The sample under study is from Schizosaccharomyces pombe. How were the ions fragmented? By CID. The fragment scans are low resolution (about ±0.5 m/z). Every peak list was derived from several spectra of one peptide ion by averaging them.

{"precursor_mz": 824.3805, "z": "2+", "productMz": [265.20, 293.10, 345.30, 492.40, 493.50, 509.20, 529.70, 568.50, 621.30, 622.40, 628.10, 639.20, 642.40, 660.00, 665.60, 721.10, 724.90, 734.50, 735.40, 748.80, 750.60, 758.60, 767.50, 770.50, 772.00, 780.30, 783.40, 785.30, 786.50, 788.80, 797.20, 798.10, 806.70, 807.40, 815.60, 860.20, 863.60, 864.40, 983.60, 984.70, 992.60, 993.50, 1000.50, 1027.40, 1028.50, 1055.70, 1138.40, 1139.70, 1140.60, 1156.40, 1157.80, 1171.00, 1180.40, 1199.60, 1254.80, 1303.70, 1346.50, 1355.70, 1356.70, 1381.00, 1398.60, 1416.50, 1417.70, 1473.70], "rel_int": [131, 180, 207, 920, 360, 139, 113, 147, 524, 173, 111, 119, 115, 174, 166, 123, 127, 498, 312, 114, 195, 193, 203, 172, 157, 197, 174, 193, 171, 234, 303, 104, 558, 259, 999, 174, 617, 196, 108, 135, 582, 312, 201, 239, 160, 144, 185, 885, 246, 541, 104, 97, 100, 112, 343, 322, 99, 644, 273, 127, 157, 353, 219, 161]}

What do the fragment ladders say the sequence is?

Converting the precursor at m/z 824.3805 (2+) to neutral mass gives 1646.746 Da.

The y ladder begins at 19.018 (water plus a proton) and is read from the C-terminus:
y ion 345.30: +326.28 = tentatively Y + Y
y ion 492.40: +147.10 = F
y ion 621.30: +128.90 = E
y ion 734.50: +113.20 = L/I
y ion 863.60: +129.10 = E
y ion 992.60: +129.00 = E
y ion 1139.70: +147.10 = F
y ion 1254.80: +115.10 = D
y ion 1355.70: +100.90 = T
From the last y ion up to MH+: 292.05 = a gap, perhaps E + Y

b series, read from the N-terminus, beginning at a proton (1.007):
b2 293.10: +292.09 = a gap, perhaps E + Y
b4 509.20: +216.10 = a gap, perhaps C + L/I, or D + T, or E + S
b6 785.30: +276.10 = a gap, perhaps E + F, or E + M(+15.99), or L/I + Y
b8 1027.40: +242.10 = a gap, perhaps E + L/I, or K/Q + N
b9 1156.40: +129.00 = E
b10 1303.70: +147.30 = F
b11 1416.50: +112.80 = L/I
b12 1473.70: +57.20 = G
From the final b ion to the whole peptide (MH+ minus water): 156.04 = R

Combined: {292.09}TDFEELEFLGR. These steps give only the mass of each gap. L is written for L/I.

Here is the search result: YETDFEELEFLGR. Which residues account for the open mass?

292.09 = YE (calculated 292.106)
Its calculated mass is 1646.746 Da, and the precursor gives 1646.746.

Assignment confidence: 99%
Fragment matches: 815.60 = p-18^2, 492.40 = y4, 1139.70 = y9, 1355.70 = y11, 863.60 = y7, 992.60 = y8, 1156.40 = b9, 621.30 = y5, 734.50 = y6, 493.50 = y4 iso1, 1416.50 = b11, 1254.80 = y10, 1303.70 = b10, 993.50 = y8 iso1, 1356.70 = y11 iso1, 1140.60 = y9 iso1, 1027.40 = b8, 1417.70 = b11 iso1, 345.30 = y3, 767.50 = b6-18, 864.40 = y7 iso1, 785.30 = b6, 1138.40 = b9-18, 293.10 = b2, 622.40 = y5 iso1, 1473.70 = b12, 1028.50 = b8 iso1, 1398.60 = b11-18, 509.20 = b4, 265.20 = a2, 628.10 = y10^2